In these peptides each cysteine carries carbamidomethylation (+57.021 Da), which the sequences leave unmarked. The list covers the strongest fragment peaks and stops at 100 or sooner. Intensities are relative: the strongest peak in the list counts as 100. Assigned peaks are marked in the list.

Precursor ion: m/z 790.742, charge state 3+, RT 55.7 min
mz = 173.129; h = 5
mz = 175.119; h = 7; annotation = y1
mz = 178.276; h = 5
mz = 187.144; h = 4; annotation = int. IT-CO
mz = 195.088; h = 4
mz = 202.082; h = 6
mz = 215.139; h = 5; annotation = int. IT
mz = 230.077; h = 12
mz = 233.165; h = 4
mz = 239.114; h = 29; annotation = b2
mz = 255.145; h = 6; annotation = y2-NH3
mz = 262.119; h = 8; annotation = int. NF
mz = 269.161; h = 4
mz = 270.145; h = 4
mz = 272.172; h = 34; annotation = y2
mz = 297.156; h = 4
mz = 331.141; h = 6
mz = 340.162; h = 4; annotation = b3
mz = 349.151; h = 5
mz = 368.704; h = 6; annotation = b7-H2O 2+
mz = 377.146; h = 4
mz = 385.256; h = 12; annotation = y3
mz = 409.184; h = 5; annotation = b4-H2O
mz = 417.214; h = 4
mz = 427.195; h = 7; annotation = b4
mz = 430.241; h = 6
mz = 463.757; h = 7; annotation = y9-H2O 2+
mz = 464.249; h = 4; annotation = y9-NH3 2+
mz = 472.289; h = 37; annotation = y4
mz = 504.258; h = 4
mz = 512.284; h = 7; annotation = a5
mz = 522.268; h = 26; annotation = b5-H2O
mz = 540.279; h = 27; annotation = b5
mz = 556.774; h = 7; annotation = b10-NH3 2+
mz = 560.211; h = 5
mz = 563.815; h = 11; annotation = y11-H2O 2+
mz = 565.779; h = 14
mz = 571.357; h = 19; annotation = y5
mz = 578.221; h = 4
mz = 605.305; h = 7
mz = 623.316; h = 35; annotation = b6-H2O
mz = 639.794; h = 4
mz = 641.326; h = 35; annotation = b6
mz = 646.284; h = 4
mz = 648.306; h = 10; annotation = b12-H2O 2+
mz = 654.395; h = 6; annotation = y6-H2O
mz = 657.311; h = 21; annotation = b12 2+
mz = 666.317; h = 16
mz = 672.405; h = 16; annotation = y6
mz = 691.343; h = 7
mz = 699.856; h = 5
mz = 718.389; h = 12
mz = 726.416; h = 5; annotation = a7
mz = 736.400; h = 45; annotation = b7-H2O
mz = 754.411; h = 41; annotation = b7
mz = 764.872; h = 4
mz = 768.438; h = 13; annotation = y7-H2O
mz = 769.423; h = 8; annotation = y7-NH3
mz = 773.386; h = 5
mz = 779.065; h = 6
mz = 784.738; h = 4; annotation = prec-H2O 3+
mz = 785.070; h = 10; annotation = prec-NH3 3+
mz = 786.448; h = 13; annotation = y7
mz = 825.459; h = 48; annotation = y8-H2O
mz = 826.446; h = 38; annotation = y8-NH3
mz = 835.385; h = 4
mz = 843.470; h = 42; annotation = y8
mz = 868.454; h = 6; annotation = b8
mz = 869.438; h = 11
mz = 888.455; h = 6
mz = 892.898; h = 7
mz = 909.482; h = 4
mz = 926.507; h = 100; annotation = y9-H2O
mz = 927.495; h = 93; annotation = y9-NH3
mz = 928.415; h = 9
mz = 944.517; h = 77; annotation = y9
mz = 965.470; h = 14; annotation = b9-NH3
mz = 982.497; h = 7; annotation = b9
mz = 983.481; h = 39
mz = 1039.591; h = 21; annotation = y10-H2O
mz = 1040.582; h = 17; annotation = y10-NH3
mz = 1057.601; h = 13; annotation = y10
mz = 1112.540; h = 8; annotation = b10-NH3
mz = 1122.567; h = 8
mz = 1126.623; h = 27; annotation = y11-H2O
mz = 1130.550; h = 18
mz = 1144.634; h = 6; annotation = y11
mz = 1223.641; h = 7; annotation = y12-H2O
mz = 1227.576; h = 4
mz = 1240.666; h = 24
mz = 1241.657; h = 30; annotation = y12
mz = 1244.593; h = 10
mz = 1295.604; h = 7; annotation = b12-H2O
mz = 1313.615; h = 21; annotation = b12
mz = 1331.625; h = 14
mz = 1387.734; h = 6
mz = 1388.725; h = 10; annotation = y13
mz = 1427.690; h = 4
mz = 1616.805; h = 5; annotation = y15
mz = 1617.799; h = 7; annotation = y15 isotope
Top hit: HTTSITINNFN[Ammonia-loss]SITGNTVSLPR - 0.45 / HTTSITINN[Ammonia-loss]FNSITGNTVSLPR - 0.25
Observed mass: 2369.204 Da

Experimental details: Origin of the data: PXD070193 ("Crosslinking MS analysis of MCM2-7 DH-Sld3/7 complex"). Sample origin: Saccharomyces cerevisiae. Crosslinking mass spectrometry was used to check the 3D organisation of the phosphorylated MCM2-7 double hexamer bound to Sld3-Sld7, especially the flexible Sld3/7 regions, in support of cryo-EM models. A single BS3-crosslinked preparation was digested and fractionated by size exclusion chromatography, and each fraction was analysed by LC-MS/MS, with some fractions injected twice. The sample: run type: fraction series; material: purified MCM2-7 double hexamer-Sld3/Sld7 protein complex; treatment: BS3 crosslinking; dose: 5 mM BS3; extract: tryptic peptides, size exclusion enriched crosslinked peptides; fraction: SEC fraction 8. The protein sample was treated with trypsin for digestion. Instrument used: Orbitrap Fusion Lumos.